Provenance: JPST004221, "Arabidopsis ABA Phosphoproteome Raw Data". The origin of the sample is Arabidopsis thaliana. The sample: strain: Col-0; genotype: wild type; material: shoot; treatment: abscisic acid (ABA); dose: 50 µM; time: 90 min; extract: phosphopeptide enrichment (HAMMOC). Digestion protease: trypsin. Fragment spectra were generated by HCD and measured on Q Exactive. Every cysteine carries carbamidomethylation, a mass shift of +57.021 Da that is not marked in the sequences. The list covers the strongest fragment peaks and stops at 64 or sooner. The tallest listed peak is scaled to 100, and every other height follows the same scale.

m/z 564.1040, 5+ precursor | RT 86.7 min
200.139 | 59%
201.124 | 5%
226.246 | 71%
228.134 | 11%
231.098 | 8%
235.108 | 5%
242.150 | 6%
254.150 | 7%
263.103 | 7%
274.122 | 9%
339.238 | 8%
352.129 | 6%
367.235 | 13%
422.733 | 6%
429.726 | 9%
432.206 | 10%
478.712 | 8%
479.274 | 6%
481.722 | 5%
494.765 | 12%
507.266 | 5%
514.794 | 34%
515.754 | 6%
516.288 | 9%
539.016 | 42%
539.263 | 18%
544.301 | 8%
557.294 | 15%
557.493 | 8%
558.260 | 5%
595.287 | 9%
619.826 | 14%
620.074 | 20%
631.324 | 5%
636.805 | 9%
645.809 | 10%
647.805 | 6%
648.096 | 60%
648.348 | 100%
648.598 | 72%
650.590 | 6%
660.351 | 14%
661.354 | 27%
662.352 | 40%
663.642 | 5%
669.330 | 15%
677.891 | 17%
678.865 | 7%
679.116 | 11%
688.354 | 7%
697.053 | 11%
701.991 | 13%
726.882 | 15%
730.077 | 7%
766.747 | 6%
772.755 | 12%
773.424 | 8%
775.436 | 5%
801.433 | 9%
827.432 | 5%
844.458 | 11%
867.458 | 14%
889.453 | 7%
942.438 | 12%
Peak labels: 889.45 (y9); 494.77 (y10 2+ +V); 544.30 (y11 2+ +V); 772.76 (y22 3+); 228.13 (b2 +NI); 200.14 (a2)
Peptide matches:
1. NILCEVVDKHHASILVVGSHGYGAIK (low)
Neutral mass: 2815.484 Da